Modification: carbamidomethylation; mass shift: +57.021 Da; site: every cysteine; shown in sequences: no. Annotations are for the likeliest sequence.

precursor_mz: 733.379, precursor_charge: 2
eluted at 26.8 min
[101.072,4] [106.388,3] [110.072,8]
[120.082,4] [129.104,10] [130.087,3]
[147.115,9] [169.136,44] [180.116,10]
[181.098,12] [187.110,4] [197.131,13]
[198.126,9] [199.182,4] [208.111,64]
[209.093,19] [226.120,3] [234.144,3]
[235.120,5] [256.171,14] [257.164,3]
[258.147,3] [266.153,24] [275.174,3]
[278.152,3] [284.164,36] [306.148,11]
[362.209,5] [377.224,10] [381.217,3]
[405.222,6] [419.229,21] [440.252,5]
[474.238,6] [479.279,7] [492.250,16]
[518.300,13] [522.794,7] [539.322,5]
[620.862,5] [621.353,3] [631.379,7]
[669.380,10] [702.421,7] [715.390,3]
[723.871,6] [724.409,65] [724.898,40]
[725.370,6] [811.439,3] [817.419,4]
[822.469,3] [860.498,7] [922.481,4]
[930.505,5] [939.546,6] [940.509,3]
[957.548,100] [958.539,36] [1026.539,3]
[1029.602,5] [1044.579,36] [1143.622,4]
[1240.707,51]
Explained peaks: -
Interpretation: unidentified
Observed mass: 1464.743 Da

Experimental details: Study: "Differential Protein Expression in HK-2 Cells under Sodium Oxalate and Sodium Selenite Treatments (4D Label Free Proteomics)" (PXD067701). The sample under study is from Homo sapiens. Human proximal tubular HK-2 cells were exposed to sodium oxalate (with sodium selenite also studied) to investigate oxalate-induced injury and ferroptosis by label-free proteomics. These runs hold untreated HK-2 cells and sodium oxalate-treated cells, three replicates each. Sample conditions: strain: HK-2; material: cells; treatment: sodium oxalate. The protease used was trypsin. Measured on Q Exactive (HCD).